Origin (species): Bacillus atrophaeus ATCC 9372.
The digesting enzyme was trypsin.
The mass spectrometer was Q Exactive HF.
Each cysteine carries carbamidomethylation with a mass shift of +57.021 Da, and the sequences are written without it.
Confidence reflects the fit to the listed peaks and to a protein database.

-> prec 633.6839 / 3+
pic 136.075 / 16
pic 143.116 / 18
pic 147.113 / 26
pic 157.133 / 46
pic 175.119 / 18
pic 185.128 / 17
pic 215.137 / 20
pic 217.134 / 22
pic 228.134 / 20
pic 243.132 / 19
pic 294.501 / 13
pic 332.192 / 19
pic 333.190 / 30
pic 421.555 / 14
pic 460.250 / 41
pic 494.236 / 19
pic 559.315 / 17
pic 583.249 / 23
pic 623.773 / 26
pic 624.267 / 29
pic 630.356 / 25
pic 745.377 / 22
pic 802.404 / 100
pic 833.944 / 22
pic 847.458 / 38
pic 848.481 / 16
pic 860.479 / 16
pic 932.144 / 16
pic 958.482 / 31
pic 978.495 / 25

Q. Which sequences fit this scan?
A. IEKIVINMGVGDAVQNAK (99%)

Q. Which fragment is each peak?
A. 147.11 y_1, 332.19 y_3, 460.25 y_4, 559.32 y_5, 630.36 y_6, 745.38 y_7, 802.40 y_8, 958.48 y_10, 243.13 b_2, 215.14 a_2, 228.13 IN internal